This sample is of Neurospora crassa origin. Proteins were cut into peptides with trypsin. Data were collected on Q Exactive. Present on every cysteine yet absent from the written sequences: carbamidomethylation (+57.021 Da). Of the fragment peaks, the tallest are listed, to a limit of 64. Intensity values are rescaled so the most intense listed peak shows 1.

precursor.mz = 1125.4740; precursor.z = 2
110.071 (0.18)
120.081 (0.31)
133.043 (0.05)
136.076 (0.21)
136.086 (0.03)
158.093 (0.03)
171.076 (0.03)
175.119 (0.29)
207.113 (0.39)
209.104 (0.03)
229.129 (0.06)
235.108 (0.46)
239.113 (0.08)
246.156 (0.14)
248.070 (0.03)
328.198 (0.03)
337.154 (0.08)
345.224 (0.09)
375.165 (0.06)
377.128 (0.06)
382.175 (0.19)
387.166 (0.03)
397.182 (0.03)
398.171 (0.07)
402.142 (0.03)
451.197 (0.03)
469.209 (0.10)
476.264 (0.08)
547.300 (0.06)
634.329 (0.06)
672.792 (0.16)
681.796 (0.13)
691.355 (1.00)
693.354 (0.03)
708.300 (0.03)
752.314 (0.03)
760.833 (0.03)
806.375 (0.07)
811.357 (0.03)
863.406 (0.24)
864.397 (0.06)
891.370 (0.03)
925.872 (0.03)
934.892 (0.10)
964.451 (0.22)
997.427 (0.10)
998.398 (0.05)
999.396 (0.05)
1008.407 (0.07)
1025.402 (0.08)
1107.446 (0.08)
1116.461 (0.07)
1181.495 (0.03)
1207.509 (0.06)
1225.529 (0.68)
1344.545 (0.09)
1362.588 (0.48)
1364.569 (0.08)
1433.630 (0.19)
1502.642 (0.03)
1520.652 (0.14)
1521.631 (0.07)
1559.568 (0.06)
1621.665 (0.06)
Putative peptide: AYFSCTSAHTCTGDGSAMVAR, very strong
Modifications: only the fixed ones
Chemical formula: C91H140N28O33S3
Mass error: +1.5 ppm
Explained intensity: 88%
Bonds covered: 18 of 20
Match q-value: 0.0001
Protein: Succinate dehydrogenase [ubiquinone] flavoprotein subunit, mitochondrial (tca-12, A7UWT5)
Species: Neurospora crassa
Annotation: [(110.071, "H immonium"), (120.081, "F immonium"), (133.043, "C(cam) immonium"), (136.076, "Y immonium"), (158.093, "y1-NH3"), (175.119, "y1"), (207.113, "a2"), (209.104, "int AH"), (229.129, "y2-NH3"), (235.108, "b2"), (239.113, "int HT"), (246.156, "y2"), (248.070, "int SC"), (328.198, "y3-NH3"), (345.224, "y3"), (382.175, "b3"), (397.182, "int TSAH"), (398.171, "int YFS"), (451.197, "b4-H2O"), (469.209, "b4"), (476.264, "y4"), (547.300, "y5"), (634.329, "y6"), (672.792, "y13-H2O 2+"), (681.796, "y13 2+"), (691.355, "y7"), (752.314, "y15-NH3 2+"), (760.833, "y15 2+"), (806.375, "y8"), (811.357, "y16 2+"), (863.406, "y9"), (891.370, "y17 2+"), (925.872, "y18-H2O 2+"), (934.892, "y18 2+"), (964.451, "y10"), (1008.407, "y19 2+"), (1025.402, "b9"), (1107.446, "y11-NH3"), (1116.461, "prec-H2O 2+"), (1207.509, "y12-H2O"), (1225.529, "y12"), (1362.588, "y13"), (1433.630, "y14"), (1502.642, "y15-H2O"), (1520.652, "y15"), (1559.568, "b14")]